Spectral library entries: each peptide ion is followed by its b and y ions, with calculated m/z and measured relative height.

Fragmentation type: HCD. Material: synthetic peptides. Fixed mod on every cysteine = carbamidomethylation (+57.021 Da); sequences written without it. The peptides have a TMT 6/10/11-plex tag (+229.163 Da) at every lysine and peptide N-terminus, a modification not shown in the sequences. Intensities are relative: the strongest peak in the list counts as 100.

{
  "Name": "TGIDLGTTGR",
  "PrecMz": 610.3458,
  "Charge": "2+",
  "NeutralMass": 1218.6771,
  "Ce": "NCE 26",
  "m_z": [175.119,232.140,331.218,333.188,388.239,491.257,501.323,604.341,616.350,719.368,729.434,786.456,832.452,887.504,889.474,988.551,1045.573],
  "abundance": [9,2,8,2,2,4,5,100,98,7,6,5,2,7,10,4,7],
  "annotation": ["y1","y2","b1","y3","b2","y5","b3","y6","b4","y7","b5","b6","y8","b7","y9","b8","b9"]
}

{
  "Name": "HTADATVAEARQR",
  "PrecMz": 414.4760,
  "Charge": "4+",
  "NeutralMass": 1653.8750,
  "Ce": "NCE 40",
  "m_z": [175.119,184.118,234.642,265.662,270.161,303.178,327.674,330.183,363.193,365.701,367.229,415.236,459.279,465.759,468.277,501.278,530.316,539.314,558.791,594.310,654.341,659.358,725.378,730.395,826.426,829.464,930.512],
  "abundance": [34,50,28,52,4,14,28,5,6,26,100,31,2,29,17,45,8,3,25,6,17,4,4,12,3,4,2],
  "annotation": ["y1","b1^2","b2^2","y4^2","b3^2","y2","b4^2","y5^2","b5^2","y6^2","b1","y7^2","y3","y8^2","b2","y9^2","y4","b3","y10^2","y11^2","b4","y5","b5","y6","b6","y7","y8"]
}

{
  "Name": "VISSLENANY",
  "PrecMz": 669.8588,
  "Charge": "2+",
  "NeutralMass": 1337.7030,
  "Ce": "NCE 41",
  "m_z": [182.081,296.124,329.239,442.323,529.355,616.387,729.471,858.513,972.556],
  "abundance": [14,5,45,37,38,100,54,69,19],
  "annotation": ["y1","y2","b1","b2","b3","b4","b5","b6","b7"]
}

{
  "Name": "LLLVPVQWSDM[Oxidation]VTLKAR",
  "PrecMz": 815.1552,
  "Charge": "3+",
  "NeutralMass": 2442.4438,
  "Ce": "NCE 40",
  "m_z": [175.119,246.156,302.211,343.254,358.753,409.276,456.338,458.811,532.328,569.422,603.414,668.491,716.498,765.544,790.427,817.546,864.612,888.487,916.614,992.671,1063.650,1265.708,1380.809,1451.788,1775.968],
  "abundance": [10,3,1,38,7,3,58,4,3,99,4,100,5,2,2,10,13,3,6,8,1,2,1,1,1],
  "annotation": ["y1","y2","y3^2","b1","y4^2","y5^2","b2","y6^2","y7^2","b3","y3","b4","y4","b5","y11^2","y5","b6","y13^2","y6","b7","y7","y9","b10","y10","y13"]
}

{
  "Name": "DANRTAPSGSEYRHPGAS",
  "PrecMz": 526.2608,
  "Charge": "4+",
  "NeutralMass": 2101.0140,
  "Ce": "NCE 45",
  "m_z": [106.050,177.087,234.108,331.161,343.693,345.197,394.217,416.234,429.735,468.220,478.262,521.778,530.277,545.608,550.288,591.294,593.804,623.645,624.321,642.652,658.326,739.857,787.385,817.908,916.427,1315.644],
  "abundance": [21,10,3,31,15,23,10,19,39,4,3,11,10,100,26,21,19,3,5,7,64,28,7,16,3,3],
  "annotation": ["y1","y2","y3","y4","b4^2","b1","b5^2","b2","b6^2","y5","b7^2","b8^2","b3","b13^3","b9^2","b14^3","b10^2","b15^3","y6","b16^3","b11^2","b12^2","y7","b13^2","y8","b11"]
}

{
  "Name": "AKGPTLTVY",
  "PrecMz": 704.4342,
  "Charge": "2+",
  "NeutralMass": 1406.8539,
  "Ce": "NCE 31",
  "m_z": [182.081,281.150,301.207,457.297,513.839,564.363,613.897,658.465,715.487,913.587,1026.671,1107.661,1127.719],
  "abundance": [2,3,2,14,33,100,52,3,1,2,3,1,3],
  "annotation": ["y1","y2","b1","b5^2","b6^2","b7^2","b8^2","b2","b3","b5","b6","y8","b7"]
}

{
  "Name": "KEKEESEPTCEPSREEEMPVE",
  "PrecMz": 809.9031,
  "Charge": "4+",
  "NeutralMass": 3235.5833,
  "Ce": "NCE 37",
  "m_z": [148.060,247.129,344.182,444.609,475.222,516.634,537.368,548.985,582.668,587.428,601.889,636.011,666.411,679.026,709.927,716.471,774.448,792.421,822.974,835.435,873.498,878.449,921.463,953.513,965.144,997.495,1018.035,1202.536,1381.692],
  "abundance": [12,6,20,1,1,5,1,4,3,2,3,2,6,4,4,1,20,1,2,3,2,14,100,2,36,3,8,3,2],
  "annotation": ["y1","y2","y3","b5^3","y4","b7^3","b3^2","b8^3","b9^3","b1","b4^2","b10^3","b5^2","b11^3","b6^2","b2","b7^2","b14^3","b8^2","b15^3","b9^2","b16^3","b17^3","b10^2","b18^3","b19^3","b11^2","y10","b17^2"]
}

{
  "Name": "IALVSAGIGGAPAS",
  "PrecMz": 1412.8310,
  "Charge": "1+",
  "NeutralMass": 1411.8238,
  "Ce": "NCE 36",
  "m_z": [274.140,343.254,345.177,414.291,527.375,626.444,713.476,784.513,841.534,954.619,1011.640,1068.661,1139.699],
  "abundance": [12,41,1,82,100,60,42,18,50,11,9,12,4],
  "annotation": ["y3","b1","y4","b2","b3","b4","b5","b6","b7","b8","b9","b10","b11"]
}

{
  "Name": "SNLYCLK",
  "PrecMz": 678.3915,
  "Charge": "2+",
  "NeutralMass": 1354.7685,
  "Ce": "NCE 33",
  "m_z": [317.202,376.276,431.245,489.360,544.329,649.390,707.393,812.454,867.423,925.538,980.507,1039.581],
  "abundance": [58,100,70,50,88,96,69,93,46,22,37,32],
  "annotation": ["b1","y1","b2","y2","b3","y3","b4","y4","b5","y5","b6","y6"]
}

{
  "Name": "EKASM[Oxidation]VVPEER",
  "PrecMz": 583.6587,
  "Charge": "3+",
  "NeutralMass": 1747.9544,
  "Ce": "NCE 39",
  "m_z": [175.119,265.632,304.162,358.739,359.213,394.258,437.774,511.291,530.257,560.825,610.360,629.325,695.882,723.407,728.394,787.929,874.540],
  "abundance": [55,2,100,10,7,9,21,27,25,39,32,8,2,8,14,2,1],
  "annotation": ["y1","y4^2","y2","b2^2","b1","b3^2","b4^2","b5^2","y4","b6^2","b7^2","y5","y10^2","b9^2","y6","b10^2","b4"]
}